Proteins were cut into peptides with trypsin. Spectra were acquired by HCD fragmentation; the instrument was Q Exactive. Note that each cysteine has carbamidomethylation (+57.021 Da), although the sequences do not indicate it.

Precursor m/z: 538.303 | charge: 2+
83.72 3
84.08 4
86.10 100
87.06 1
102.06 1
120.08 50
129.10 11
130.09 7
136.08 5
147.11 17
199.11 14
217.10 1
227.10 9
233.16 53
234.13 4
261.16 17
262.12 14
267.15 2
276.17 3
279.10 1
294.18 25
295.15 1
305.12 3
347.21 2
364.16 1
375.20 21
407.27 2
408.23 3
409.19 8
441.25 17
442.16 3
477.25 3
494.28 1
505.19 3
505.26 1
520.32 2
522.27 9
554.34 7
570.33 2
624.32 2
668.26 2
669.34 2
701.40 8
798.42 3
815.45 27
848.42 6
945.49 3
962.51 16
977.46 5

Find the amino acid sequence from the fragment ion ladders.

The precursor has m/z 538.303 and charge 2+, which gives a neutral mass of 1074.591 Da.

From a start of water plus a proton (19.018), the y ions read from the C-terminal end:
y1 147.11: +128.09 = K
y2 294.18: +147.07 = F
y3 441.25: +147.07 = F
y4 554.34: +113.09 = L/I
y5 701.40: +147.06 = F
y6 815.45: +114.05 = N
y7 962.51: +147.06 = F
Remaining mass between the last y ion and MH+: 113.09 = L/I

b-ion ladder, read starting at the N-terminus, from a single proton (1.007):
b2 261.16: +260.15 = a mass that would fit F + L/I
b3 375.20: +114.04 = N
b4 522.27: +147.07 = F

The match is IFNFLFFK (calculated mass 1074.590 Da). The steps do not tell L from I, so the letters chosen there are not shown by the ladders.

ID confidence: confident, 99%
Peak assignments: 147.11 (y1); 294.18 (y2); 441.25 (y3); 554.34 (y4); 701.40 (y5); 815.45 (y6); 408.23 (y6(2+)); 962.51 (y7); 261.16 (b2); 375.20 (b3); 522.27 (b4); 129.10 (y1-H2O); 130.09 (y1-NH3); 276.17 (y2-H2O); 798.42 (y6-NH3); 945.49 (y7-NH3); 233.16 (a2); 347.21 (a3); 494.28 (a4); 234.13 (int FN-CO); 262.12 (int FN); 267.15 (int FF-CO); 295.15 (int FF); 409.19 (int FNF); 84.08 (Imm-K-NH3); 86.10 (Imm-L/I); 87.06 (Imm-N); 120.08 (Imm-F)